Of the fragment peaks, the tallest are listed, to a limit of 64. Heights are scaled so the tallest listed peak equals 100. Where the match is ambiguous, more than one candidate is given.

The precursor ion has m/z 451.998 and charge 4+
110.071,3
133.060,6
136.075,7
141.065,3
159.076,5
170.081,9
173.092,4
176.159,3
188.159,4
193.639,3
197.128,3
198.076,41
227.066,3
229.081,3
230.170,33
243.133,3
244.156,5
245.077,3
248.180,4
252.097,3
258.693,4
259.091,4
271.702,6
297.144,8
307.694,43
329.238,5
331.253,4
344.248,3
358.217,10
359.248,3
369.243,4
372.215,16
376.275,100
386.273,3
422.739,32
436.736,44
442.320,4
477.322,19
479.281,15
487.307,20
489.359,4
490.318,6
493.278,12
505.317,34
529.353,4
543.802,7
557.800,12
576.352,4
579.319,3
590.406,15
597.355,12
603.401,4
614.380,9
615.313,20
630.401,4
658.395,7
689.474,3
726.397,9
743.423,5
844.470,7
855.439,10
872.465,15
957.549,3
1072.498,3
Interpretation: (+229.16)-RLDEELEDAEK(+229.16)
How sure: 0.99
Theoretical neutral mass: 1803.9620 Da
Cleavages seen: 9 of 10
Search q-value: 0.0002
From protein: 26S proteasome non-ATPase regulatory subunit 6 (PSMD6, Q15008)
Residues: 83-93
Organism: Homo sapiens
Measured neutral mass: 1803.963 Da
Residues the ladder does not order: L2-D3
Peak labels:
110.071,3 [n/a]
133.060,6 [n/a]
136.075,7 [n/a]
141.065,3 [n/a]
159.076,5 [n/a]
170.081,9 [n/a]
173.092,4 [n/a]
176.159,3 [n/a]
188.159,4 [n/a]
193.639,3 [b_1++]
197.128,3 [n/a]
198.076,41 [n/a]
227.066,3 [DE-H2O internal]
229.081,3 [n/a]
230.170,33 [cleaved tag]
243.133,3 [EL internal]
244.156,5 [y_2-H2O++]
245.077,3 [DE internal]
248.180,4 [n/a]
252.097,3 [n/a]
258.693,4 [n/a]
259.091,4 [EE internal]
271.702,6 [n/a]
297.144,8 [n/a]
307.694,43 [b_3++]
329.238,5 [n/a]
331.253,4 [n/a]
344.248,3 [n/a]
358.217,10 [n/a]
359.248,3 [y_1-NH3]
369.243,4 [n/a]
372.215,16 [b_4++]
376.275,100 [y_1]
386.273,3 [b_1]
422.739,32 [n/a]
436.736,44 [b_5++]
442.320,4 [n/a]
477.322,19 [n/a]
479.281,15 [n/a]
487.307,20 [y_2-H2O]
489.359,4 [n/a]
490.318,6 [n/a]
493.278,12 [b_6++]
505.317,34 [y_2]
529.353,4 [n/a]
543.802,7 [n/a]
557.800,12 [b_7++]
576.352,4 [y_3]
579.319,3 [n/a]
590.406,15 [n/a]
597.355,12 [b_3-NH3]
603.401,4 [n/a]
614.380,9 [b_3]
615.313,20 [b_8++]
630.401,4 [n/a]
658.395,7 [n/a]
689.474,3 [n/a]
726.397,9 [b_4-NH3]
743.423,5 [b_4]
844.470,7 [a_5]
855.439,10 [b_5-NH3]
872.465,15 [b_5]
957.549,3 [n/a]
1072.498,3 [n/a]

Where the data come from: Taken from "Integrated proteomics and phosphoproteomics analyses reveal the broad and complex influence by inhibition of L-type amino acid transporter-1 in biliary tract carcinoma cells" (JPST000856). Derived from Homo sapiens. Recorded for this sample: strain: KKU-100; material: biliary tract cancer cells; extract: whole proteome. Enzyme used for proteolysis: trypsin. Mass spectrometer: Q Exactive.